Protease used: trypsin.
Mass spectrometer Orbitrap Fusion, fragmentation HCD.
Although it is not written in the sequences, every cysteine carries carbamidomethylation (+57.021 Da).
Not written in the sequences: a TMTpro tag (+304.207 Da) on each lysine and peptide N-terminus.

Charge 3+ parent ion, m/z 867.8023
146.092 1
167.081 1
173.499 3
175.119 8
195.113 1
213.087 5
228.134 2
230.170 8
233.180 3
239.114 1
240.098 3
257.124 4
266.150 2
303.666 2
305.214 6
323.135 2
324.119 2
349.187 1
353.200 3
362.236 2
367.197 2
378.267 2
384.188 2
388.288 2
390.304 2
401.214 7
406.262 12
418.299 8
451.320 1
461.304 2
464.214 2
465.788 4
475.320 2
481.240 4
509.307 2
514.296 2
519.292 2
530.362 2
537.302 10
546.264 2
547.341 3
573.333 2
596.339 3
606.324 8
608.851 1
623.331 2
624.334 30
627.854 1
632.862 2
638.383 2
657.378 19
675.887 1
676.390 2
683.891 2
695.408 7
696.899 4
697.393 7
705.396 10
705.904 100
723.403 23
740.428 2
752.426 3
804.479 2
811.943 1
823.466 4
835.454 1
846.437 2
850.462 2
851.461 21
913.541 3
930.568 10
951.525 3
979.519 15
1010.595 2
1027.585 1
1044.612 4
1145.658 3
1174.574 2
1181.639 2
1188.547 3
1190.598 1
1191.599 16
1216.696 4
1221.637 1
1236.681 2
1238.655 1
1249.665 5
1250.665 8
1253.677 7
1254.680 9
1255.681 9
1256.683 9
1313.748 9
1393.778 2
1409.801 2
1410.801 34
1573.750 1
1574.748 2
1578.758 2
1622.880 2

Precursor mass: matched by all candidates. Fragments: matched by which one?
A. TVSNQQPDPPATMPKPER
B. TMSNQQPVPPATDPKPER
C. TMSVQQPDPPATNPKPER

C fits best. Compare the matched b and y ions: 5 for A, 8 for B and 22 for C.

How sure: high, 99%
Peak assignments: y1 = 175.12 | y3 = 401.21 | y5 = 930.57 | y5++ = 465.79 | y6 = 1044.61 | y7 = 1145.66 | y7++ = 573.33 | y8 = 1216.70 | y8++ = 608.85 | y9 = 1313.75 | y9++ = 657.38 | y10 = 1410.80 | y10++ = 705.90 | y12 = 1622.88 | y12++ = 811.94 | b1 = 406.26 | b2 = 537.30 | b3 = 624.33 | b4 = 723.40 | b5 = 851.46 | b6 = 979.52 | b8 = 1191.60 | y3-NH3 = 384.19 | y5-NH3 = 913.54 | y6-NH3 = 1027.59 | y6-NH3++ = 514.30 | y10-NH3 = 1393.78 | y10-H2O++ = 696.90 | y10-NH3++ = 697.39 | b2-H2O = 519.29 | b3-H2O = 606.32 | b4-H2O = 705.40 | b8-NH3 = 1174.57 | a1 = 378.27 | a2 = 509.31 | a3 = 596.34 | a4 = 695.41 | a5 = 823.47 | a6 = 951.53 | internal PP = 195.11 | internal PD = 213.09 | internal VQ = 228.13 | internal QQ = 257.12 | internal PPA = 266.15 | internal PPAT = 367.20 | internal PPATN = 481.24 | internal PK = 530.36 | tag ion = 305.21